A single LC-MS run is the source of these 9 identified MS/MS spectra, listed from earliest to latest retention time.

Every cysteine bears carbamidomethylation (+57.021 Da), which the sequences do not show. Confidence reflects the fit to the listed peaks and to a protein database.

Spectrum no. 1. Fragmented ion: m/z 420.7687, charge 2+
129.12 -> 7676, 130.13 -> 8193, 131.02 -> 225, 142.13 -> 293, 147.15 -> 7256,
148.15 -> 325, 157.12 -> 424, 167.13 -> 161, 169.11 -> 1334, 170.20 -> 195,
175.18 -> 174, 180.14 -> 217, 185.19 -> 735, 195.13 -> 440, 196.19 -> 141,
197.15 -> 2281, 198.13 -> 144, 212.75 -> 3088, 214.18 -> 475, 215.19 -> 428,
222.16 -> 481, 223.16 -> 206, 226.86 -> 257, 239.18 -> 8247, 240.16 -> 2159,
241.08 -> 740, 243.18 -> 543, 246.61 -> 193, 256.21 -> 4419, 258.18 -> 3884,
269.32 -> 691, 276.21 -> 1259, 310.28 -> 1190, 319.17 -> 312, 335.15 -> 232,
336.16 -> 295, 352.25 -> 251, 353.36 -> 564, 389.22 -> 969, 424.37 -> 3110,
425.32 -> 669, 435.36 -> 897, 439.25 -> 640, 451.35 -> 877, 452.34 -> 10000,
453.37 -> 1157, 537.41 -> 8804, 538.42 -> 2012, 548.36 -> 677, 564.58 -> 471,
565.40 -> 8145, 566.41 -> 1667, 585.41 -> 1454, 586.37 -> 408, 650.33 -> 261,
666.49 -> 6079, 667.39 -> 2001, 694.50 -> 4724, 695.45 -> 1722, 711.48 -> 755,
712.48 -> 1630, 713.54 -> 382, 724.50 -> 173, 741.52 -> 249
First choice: VRPVLEK (firm, 99%)
Monoisotopic mass: 839.5229 Da | Precursor error: -0.0 ppm
Ion assignments:
| m/z | ion |
|---|---|
| 452.34 | b4 |
| 239.18 | b2-17 |
| 565.40 | b5 |
| 129.12 | y1-18 |
| 147.15 | y1 |
| 694.50 | b6 |
| 256.21 | b2 |
| 695.45 | b6 isotope |
| 566.41 | b5 isotope |
| 585.41 | y5 |
| 276.21 | y2 |
| 453.37 | b4 isotope |
| 389.22 | y3 |
| 435.36 | b4-17 |
| 548.36 | b5-17 |
| 353.36 | b3 |
| 586.37 | y5 isotope |
| 336.16 | b3-17 |
| 741.52 | y6 |
| 724.50 | y6-17 |

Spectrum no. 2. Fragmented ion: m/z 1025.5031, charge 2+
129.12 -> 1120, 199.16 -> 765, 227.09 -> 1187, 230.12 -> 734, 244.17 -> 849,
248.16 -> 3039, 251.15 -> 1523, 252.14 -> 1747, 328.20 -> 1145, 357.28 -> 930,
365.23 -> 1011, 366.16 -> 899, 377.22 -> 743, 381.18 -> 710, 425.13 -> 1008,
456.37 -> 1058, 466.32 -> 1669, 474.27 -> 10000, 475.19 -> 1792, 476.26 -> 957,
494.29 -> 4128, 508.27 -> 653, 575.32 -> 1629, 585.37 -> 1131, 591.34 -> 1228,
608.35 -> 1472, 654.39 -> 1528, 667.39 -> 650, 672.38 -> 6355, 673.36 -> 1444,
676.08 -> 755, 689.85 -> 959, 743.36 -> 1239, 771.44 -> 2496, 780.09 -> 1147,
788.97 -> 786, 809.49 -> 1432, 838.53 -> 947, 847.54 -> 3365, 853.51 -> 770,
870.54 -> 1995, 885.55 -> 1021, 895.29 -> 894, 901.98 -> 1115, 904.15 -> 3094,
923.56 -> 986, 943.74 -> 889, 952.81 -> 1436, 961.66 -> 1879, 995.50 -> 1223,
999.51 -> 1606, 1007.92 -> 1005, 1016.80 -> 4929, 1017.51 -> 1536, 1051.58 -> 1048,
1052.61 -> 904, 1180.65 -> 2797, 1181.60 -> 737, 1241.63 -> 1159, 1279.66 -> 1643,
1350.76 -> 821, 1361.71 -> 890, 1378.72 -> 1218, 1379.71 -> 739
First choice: KDIHNYVEQNHPTPETK (firm, 99%)
Monoisotopic mass: 2048.9916 Da | Precursor error: +0.0 ppm
Ion assignments:
| m/z | ion |
|---|---|
| 474.27 | y4 |
| 672.38 | y6 |
| 1016.80 | precursor-18^2+ |
| 494.29 | b4 |
| 847.54 | y14^2+ |
| 904.15 | y15^2+ |
| 248.16 | y2 |
| 1180.65 | y10 |
| 771.44 | b6 |
| 870.54 | b7 |
| 961.66 | y16^2+ |
| 475.19 | y4 isotope |
| 466.32 | a4 |
| 1279.66 | y11 |
| 575.32 | y5 |
| 999.51 | b8 |
| 654.39 | y6-18 |
| 608.35 | b5 |
| 673.36 | y6 isotope |
| 809.49 | y7 |
| 743.36 | a6 |
| 591.34 | b5-17 |
| 1378.72 | b11 |
| 227.09 | b2-17 |
| 1241.63 | b10 |
| 129.12 | y1-18 |
| 901.98 | b15^2+ |
| 456.37 | y4-18 |
| 1051.58 | y9 |
| 923.56 | y8 |
| 689.85 | b11^2+ |
| 838.53 | y14-18^2+ |
| 357.28 | b3 |
| 1361.71 | b11-17 |
| 244.17 | b2 |
| 788.97 | b13^2+ |
| 853.51 | b7-17 |
| 377.22 | y3 |
| 1379.71 | b11 isotope |
| 1181.60 | y10 isotope |
| 230.12 | y2-18 |

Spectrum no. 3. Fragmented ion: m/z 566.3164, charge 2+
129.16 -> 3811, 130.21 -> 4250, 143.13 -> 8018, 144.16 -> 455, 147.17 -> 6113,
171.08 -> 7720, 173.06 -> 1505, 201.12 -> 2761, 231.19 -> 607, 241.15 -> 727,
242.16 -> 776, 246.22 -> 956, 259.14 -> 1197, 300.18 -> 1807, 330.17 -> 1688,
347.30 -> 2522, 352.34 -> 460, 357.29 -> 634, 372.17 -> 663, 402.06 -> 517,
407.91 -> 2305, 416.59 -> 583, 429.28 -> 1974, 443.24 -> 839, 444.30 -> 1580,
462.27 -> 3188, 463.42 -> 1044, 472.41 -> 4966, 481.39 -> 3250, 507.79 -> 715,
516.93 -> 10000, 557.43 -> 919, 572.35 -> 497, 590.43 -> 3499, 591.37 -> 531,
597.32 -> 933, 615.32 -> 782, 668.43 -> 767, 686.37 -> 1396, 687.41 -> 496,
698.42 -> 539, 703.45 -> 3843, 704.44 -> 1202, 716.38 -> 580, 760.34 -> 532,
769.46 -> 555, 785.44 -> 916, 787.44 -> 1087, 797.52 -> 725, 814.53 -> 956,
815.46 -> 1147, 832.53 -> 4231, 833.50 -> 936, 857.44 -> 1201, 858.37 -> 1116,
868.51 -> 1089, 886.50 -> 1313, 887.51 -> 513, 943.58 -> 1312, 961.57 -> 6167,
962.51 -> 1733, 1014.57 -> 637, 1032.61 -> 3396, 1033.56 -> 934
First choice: VAEELKDTVK (firm, 99%)
Monoisotopic mass: 1130.6183 Da | Precursor error: -0.1 ppm
Ion assignments:
| m/z | ion |
|---|---|
| 516.93 | y9^2+ |
| 143.13 | a2 |
| 171.08 | b2 |
| 961.57 | y8 |
| 147.17 | y1 |
| 832.53 | y7 |
| 703.45 | y6 |
| 129.16 | y1-18 |
| 590.43 | y5 |
| 1032.61 | y9 |
| 481.39 | y8^2+ |
| 462.27 | y4 |
| 347.30 | y3 |
| 407.91 | y7-18^2+ |
| 429.28 | b4 |
| 300.18 | b3 |
| 962.51 | y8 isotope |
| 330.17 | y3-17 |
| 444.30 | y4-18 |
| 686.37 | y6-17 |
| 886.50 | b8 |
| 943.58 | y8-18 |
| 704.44 | y6 isotope |
| 815.46 | y7-17 |
| 868.51 | b8-18 |
| 463.42 | y4 isotope |
| 814.53 | y7-18 |
| 246.22 | y2 |
| 833.50 | y7 isotope |
| 1033.56 | y9 isotope |
| 557.43 | precursor-18^2+ |
| 785.44 | b7 |
| 507.79 | y9-18^2+ |
| 1014.57 | y9-18 |
| 591.37 | y5 isotope |
| 887.51 | b8 isotope |
| 572.35 | y5-18 |
| 687.41 | y6-17 isotope |
| 352.34 | y6^2+ |

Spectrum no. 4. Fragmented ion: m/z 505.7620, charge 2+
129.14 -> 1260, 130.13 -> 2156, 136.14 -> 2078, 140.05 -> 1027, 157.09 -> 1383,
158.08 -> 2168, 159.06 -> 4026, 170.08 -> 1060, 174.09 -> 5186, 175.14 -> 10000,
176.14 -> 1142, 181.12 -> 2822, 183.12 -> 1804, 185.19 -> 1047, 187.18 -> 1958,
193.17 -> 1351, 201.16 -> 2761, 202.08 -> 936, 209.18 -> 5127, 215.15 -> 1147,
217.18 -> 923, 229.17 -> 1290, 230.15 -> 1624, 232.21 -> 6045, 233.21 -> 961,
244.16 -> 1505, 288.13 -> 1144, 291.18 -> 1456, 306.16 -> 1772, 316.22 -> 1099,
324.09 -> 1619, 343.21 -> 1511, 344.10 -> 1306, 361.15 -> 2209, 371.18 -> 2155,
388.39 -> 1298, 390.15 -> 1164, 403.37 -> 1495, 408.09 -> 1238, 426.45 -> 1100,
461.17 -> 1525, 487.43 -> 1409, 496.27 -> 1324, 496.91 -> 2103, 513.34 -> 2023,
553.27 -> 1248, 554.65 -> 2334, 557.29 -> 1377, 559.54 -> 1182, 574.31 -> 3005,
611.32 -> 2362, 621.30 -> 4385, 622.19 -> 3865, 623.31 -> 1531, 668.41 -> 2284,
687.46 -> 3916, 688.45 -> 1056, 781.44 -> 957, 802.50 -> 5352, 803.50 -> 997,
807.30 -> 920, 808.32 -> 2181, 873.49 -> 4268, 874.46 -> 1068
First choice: HADIWAAAR (firm, 99%)
Monoisotopic mass: 1009.5094 Da | Precursor error: +0.1 ppm
Ion assignments:
| m/z | ion |
|---|---|
| 175.14 | y1 |
| 802.50 | y7 |
| 209.18 | b2 |
| 873.49 | y8 |
| 159.06 | Imm-W |
| 687.46 | y6 |
| 574.31 | y5 |
| 181.12 | a2 |
| 496.91 | precursor-18^2+ |
| 306.16 | b3-18 |
| 324.09 | b3 |
| 557.29 | y5-17 |
| 388.39 | y4 |
| 229.17 | y2-17 |
| 874.46 | y8 isotope |
| 688.45 | y6 isotope |
| 803.50 | y7 isotope |

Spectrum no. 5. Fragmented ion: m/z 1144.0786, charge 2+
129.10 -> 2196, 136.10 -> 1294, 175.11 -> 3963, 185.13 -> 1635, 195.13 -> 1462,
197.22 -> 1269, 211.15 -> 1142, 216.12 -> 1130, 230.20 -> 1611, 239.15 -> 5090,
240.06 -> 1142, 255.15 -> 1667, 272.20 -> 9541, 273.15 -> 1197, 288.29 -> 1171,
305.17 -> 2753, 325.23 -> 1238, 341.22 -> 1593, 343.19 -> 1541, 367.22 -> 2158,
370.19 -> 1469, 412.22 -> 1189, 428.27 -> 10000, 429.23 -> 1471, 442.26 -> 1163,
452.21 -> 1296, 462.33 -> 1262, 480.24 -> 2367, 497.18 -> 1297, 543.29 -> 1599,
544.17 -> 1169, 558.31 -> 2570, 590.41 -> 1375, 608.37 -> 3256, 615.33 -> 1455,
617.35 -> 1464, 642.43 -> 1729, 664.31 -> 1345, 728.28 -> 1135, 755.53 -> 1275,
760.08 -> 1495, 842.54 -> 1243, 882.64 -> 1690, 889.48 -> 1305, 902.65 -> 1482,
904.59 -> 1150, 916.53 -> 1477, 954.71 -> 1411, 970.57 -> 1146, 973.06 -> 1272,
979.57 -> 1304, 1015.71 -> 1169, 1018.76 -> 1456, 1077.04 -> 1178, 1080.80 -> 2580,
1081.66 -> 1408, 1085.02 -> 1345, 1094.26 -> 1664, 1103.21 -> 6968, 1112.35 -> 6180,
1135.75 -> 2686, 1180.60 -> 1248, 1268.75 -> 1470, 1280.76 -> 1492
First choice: HTQLQTSFGANM[Oxidation]LSIVDGVPR (firm, 99%)
Monoisotopic mass: 2286.1427 Da | Precursor error: -0.0 ppm
Ion assignments:
| m/z | ion |
|---|---|
| 428.27 | y4 |
| 272.20 | y2 |
| 239.15 | b2 |
| 175.11 | y1 |
| 608.37 | b5 |
| 480.24 | b4 |
| 367.22 | b3 |
| 642.43 | y6 |
| 255.15 | y2-17 |
| 543.29 | y5 |
| 429.23 | y4 isotope |
| 590.41 | b5-18 |
| 452.21 | a4 |
| 755.53 | y7 |
| 462.33 | b4-18 |
| 842.54 | y8 |
| 904.59 | y17^2+ |
| 211.15 | a2 |

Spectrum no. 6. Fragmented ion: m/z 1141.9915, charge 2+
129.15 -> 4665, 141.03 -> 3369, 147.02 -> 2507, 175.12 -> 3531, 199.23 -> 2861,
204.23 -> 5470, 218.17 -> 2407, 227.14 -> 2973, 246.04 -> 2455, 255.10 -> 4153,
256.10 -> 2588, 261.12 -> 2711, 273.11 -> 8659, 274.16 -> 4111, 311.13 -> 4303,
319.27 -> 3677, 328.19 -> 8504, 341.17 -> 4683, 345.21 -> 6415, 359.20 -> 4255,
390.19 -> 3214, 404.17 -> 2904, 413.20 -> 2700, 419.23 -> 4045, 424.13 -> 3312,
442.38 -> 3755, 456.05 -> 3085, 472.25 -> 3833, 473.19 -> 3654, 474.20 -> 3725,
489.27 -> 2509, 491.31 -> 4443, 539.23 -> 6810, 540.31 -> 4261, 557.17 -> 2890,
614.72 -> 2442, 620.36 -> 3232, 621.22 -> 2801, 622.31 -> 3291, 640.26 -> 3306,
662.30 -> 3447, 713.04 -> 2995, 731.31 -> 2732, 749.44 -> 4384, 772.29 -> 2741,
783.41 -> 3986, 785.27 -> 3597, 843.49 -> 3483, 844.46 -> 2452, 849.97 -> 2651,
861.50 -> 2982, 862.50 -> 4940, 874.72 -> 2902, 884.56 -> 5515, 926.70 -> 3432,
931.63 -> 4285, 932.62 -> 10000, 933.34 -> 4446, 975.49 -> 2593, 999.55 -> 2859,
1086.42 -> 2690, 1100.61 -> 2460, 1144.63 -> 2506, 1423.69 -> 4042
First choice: GTNMLDTGAPYYDTYETADGK (firm, 99%)
Monoisotopic mass: 2281.9685 Da | Precursor error: -0.0 ppm
Ion assignments:
| m/z | ion |
|---|---|
| 273.11 | b3 |
| 884.56 | y8 |
| 204.23 | y2 |
| 129.15 | y1-18 |
| 491.31 | y5 |
| 255.10 | b3-18 |
| 783.41 | y7 |
| 319.27 | y3 |
| 843.49 | b9-18 |
| 141.03 | b2-18 |
| 620.36 | y6 |
| 390.19 | y4 |
| 861.50 | b9 |
| 404.17 | b4 |
| 999.55 | y9 |
| 772.29 | b8-18 |
| 489.27 | a5 |
| 147.02 | y1 |
| 1144.63 | y10-18 |

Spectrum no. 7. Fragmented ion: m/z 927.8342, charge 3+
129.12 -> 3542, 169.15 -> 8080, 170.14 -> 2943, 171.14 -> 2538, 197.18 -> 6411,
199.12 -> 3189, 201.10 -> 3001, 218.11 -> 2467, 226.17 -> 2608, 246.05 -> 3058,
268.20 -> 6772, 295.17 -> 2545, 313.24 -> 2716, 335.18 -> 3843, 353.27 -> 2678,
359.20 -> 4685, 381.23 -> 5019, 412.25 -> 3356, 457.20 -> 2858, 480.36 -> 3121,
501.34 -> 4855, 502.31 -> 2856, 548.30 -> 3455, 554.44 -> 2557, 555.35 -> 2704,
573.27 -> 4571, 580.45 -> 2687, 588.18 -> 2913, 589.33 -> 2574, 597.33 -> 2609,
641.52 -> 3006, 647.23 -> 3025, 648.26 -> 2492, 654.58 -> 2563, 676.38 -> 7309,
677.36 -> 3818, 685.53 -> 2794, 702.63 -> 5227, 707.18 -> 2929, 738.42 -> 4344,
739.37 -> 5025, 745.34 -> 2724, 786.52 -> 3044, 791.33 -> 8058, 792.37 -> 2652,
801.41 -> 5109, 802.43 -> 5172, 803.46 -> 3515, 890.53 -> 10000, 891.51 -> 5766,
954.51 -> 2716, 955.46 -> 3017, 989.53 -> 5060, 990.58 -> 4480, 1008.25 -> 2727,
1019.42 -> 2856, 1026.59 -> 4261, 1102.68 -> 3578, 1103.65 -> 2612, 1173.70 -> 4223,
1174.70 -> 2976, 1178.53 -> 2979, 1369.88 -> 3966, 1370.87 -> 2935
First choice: VEKLDSEPGASVSLPVALVVDGANVTSK (good, 90%)
Monoisotopic mass: 2780.4808 Da | Precursor error: +0.0 ppm
Ion assignments:
| m/z | ion |
|---|---|
| 890.53 | y9 |
| 791.33 | y8 |
| 676.38 | y7 |
| 891.51 | y9 isotope |
| 801.41 | b7 |
| 989.53 | y10 |
| 1026.59 | b10 |
| 1173.70 | y12 |
| 1369.88 | y14 |
| 335.18 | y3 |
| 677.36 | y7 isotope |
| 1102.68 | y11 |
| 129.12 | y1-18 |
| 548.30 | y5 |
| 955.46 | b9 |
| 201.10 | a2 |
| 1370.87 | y14 isotope |
| 707.18 | b14^2+ |
| 685.53 | y14^2+ |
| 792.37 | y8 isotope |
| 1103.65 | y11 isotope |

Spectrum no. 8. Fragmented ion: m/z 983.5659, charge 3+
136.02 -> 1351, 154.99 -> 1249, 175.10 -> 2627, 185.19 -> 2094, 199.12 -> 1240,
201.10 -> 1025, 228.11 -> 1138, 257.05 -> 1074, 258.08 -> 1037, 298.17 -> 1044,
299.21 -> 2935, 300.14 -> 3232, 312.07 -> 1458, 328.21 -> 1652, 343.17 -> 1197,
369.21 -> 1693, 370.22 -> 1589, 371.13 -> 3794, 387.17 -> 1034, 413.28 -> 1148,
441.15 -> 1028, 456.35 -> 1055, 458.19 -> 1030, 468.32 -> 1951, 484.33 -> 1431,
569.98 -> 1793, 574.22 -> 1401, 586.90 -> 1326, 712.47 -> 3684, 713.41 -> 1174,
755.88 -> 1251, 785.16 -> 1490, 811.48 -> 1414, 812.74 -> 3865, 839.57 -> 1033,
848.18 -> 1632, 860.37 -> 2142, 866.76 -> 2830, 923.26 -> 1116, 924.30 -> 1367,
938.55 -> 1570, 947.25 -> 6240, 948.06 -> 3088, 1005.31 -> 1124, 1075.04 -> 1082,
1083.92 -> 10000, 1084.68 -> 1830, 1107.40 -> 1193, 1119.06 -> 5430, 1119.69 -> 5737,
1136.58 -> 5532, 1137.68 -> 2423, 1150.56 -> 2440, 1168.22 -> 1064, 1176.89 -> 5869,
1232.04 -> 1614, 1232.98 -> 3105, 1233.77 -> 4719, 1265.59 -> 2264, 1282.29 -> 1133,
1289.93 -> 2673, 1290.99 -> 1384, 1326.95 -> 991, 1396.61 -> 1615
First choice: ADLALLDAPSHIHLAYRPGVPLVAAVLR (good, 90%)
Monoisotopic mass: 2947.6760 Da | Precursor error: -0.0 ppm
Ion assignments:
| m/z | ion |
|---|---|
| 1083.92 | y20^2+ |
| 1176.89 | y22^2+ |
| 1119.06 | y21^2+ |
| 371.13 | b4 |
| 712.47 | b7 |
| 300.14 | b3 |
| 1232.98 | y23^2+ |
| 866.76 | y16^2+ |
| 1289.93 | y24^2+ |
| 175.10 | y1 |
| 860.37 | y24^3+ |
| 369.21 | y3-18 |
| 785.16 | y22^3+ |
| 484.33 | b5 |
| 136.02 | Imm-Y |
| 343.17 | a4 |
| 713.41 | b7 isotope |
| 923.26 | y17^2+ |
| 387.17 | y3 |
| 458.19 | y4 |

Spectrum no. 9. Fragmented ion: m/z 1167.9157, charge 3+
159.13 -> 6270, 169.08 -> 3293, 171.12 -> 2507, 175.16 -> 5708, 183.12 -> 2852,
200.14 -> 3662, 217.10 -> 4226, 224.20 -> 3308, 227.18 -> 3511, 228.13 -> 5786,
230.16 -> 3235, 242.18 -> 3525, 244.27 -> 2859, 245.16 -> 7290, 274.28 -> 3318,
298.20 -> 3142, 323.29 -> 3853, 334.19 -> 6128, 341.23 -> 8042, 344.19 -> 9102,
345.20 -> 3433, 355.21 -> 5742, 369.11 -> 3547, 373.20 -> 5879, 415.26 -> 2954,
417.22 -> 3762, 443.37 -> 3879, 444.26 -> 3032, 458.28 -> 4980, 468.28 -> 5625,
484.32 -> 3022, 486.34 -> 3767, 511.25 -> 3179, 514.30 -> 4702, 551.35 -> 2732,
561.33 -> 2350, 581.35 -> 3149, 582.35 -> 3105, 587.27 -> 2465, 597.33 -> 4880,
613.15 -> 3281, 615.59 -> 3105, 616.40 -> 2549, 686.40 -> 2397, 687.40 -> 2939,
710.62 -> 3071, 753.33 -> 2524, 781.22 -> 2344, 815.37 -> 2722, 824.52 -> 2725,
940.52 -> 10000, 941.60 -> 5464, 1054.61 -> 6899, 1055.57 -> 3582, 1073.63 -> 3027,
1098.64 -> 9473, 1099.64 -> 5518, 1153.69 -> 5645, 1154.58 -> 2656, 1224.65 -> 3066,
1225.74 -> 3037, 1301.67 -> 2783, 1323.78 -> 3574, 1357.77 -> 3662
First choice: FADLPAEAPGFDWSGWVQGLGTTPDTVAELVVR (good, 90%)
Monoisotopic mass: 3500.7252 Da | Precursor error: +0.0 ppm
Ion assignments:
| m/z | ion |
|---|---|
| 1098.64 | y10 |
| 159.13 | Imm-W |
| 334.19 | b3 |
| 373.20 | y3 |
| 175.16 | y1 |
| 1099.64 | y10 isotope |
| 486.34 | y4 |
| 1357.77 | y13 |
| 274.28 | y2 |
| 815.37 | b8 |
| 753.33 | b14^2+ |
| 587.27 | a6 |
| 686.40 | y6 |

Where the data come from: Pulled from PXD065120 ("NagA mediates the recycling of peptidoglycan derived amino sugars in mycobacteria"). Organism: Mycolicibacterium smegmatis. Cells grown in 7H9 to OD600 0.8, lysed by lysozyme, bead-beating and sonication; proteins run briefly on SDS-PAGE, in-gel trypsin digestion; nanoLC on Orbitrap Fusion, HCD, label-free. Recorded for this sample: material: whole cells; medium: Middlebrook 7H9; time: mid-exponential phase (OD600 0.8); genotype: wild type. Digestion protease: trypsin. The measurements were made on Orbitrap Fusion. Fragment m/z values are accurate only to about 0.5.